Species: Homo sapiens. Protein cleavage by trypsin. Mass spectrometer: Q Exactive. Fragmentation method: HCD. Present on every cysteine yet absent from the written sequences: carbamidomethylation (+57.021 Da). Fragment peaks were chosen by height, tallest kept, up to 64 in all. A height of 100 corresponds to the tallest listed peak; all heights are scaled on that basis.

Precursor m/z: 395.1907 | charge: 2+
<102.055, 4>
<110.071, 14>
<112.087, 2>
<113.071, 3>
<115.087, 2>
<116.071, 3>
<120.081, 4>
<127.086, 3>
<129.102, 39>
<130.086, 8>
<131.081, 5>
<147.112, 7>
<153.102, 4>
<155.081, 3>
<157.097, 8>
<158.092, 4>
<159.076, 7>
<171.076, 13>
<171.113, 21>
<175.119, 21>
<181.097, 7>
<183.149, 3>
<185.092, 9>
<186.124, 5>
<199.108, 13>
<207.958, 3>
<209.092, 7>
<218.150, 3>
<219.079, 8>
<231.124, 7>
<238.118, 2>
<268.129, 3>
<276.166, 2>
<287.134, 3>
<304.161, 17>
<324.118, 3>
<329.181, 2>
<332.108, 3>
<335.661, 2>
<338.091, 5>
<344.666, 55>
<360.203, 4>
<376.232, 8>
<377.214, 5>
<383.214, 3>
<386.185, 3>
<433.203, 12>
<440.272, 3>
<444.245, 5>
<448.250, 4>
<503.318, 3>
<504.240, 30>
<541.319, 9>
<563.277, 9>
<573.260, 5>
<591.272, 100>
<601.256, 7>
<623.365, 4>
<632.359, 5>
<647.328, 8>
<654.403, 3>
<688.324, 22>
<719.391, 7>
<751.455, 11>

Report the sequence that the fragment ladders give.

Precursor m/z 395.1907, charge 2+, neutral mass 788.367 Da.

y fragments, read from the C-terminus, starting with one water and one proton (19.018):
y1 175.119: +156.101 = R
y2 304.161: +129.042 = E
y3 433.203: +129.042 = E
y4 504.240: +71.037 = A
y5 591.272: +87.032 = S
y6 688.324: +97.052 = P
Spacing between the final y ion and MH+: 101.05 = T

Record: peptide TPSAEER, matched; mass 788.366 Da, calculated.

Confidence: 98%
Assignments:
- immonium E, 102.06
- immonium R-NH3, 112.09
- internal SA-CO, 131.08
- internal PS-CO, 157.10
- y1-NH3, 158.09
- internal SA, 159.08
- a2, 171.11
- y1, 175.12
- b2-H2O, 181.10
- internal PS, 185.09
- b2, 199.11
- b3-H2O, 268.13
- y2-NH3, 287.13
- y2, 304.16
- y6-H2O²⁺, 335.66
- y6²⁺, 344.67
- parent-H2O²⁺, 386.19
- y3, 433.20
- y4, 504.24
- y5-H2O, 573.26
- y5, 591.27
- y6, 688.32